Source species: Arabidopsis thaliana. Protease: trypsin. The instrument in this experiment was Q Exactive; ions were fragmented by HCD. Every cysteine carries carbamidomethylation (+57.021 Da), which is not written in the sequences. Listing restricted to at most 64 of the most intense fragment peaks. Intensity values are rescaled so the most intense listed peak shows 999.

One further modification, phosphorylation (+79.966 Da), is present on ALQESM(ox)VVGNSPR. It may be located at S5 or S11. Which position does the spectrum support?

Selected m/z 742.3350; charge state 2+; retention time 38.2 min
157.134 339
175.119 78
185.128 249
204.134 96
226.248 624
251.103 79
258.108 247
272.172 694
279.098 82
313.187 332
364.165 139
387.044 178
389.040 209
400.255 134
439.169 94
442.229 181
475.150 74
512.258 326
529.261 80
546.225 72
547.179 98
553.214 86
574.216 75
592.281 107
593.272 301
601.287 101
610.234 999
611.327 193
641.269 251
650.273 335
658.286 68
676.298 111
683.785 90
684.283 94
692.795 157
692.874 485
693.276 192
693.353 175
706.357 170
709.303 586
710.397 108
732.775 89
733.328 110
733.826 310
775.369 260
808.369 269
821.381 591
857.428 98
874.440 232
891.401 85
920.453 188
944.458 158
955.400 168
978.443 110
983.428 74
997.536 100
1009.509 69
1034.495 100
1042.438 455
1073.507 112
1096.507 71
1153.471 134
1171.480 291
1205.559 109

It is S11, and not S5, that fits y5+ at 610.234, y6+ at 709.303 and y7+ at 808.369. The site turns out to be S11: ALQESM(ox)VVGNS(ph)PR.

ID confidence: 99%
Fragment matches: 175.12 [y1+] | 272.17 [y2+] | 439.17 [y3+] | 553.21 [y4+] | 610.23 [y5+] | 709.30 [y6+] | 808.37 [y7+] | 955.40 [y8+] | 1042.44 [y9+] | 1171.48 [y10+] | 650.27 [y11++] | 185.13 [b2+] | 313.19 [b3+] | 442.23 [b4+] | 529.26 [b5+] | 676.30 [b6+] | 775.37 [b7+] | 874.44 [b8+] | 512.26 [y5-H3PO4+] | 611.33 [y6-H3PO4+] | 710.40 [y7-H3PO4+] | 857.43 [y8-H3PO4+] | 944.46 [y9-H3PO4+] | 978.44 [y9-CH4SO+] | 1073.51 [y10-H3PO4+] | 1153.47 [y10-H2O+] | 601.29 [y11-H3PO4++] | 641.27 [y11-H2O++] | 658.29 [b6-H2O+] | 157.13 [a2+] | 733.33 [p-H2O++] | 733.83 [p-NH3++] | 258.11 [int. QE]